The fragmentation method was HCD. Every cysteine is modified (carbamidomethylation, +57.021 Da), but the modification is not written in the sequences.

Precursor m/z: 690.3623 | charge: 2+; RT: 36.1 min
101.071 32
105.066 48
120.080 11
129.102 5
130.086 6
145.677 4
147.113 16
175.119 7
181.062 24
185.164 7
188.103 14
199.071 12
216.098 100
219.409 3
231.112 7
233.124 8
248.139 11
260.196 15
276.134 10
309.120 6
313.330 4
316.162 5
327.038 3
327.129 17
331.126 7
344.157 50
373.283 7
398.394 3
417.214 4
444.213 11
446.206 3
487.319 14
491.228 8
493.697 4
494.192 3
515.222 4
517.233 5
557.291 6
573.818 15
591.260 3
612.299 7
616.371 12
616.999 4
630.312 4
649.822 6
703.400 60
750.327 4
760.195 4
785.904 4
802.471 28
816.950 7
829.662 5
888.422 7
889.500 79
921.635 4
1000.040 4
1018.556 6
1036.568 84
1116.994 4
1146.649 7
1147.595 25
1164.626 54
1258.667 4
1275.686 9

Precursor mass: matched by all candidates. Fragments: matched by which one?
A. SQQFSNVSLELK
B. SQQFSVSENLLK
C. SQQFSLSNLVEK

The answer is SQQFSVSENLLK, option B. Per candidate, the matched b and y ions number 9 for A, 13 for B and 8 for C.

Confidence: 0.99
Annotated peaks:
y1	147.113
y2	260.196
y3	373.283
y4	487.319
y5	616.371
y6	703.400
y7	802.471
y8	889.500
y9	1036.568
y10	1164.626
b2	216.098
b3	344.157
b4	491.228
y1-H2O	129.102
y1-NH3	130.086
y9-H2O	1018.556
y10-NH3	1147.595
y10-H2O^2	573.818
b2-NH3	199.071
b3-NH3	327.129
a2	188.103
a3	316.162
int. QF-CO	248.139
int. QF	276.134
int. SEN	331.126
int. SENL	444.213
Imm-Q	101.071
Imm-F	120.080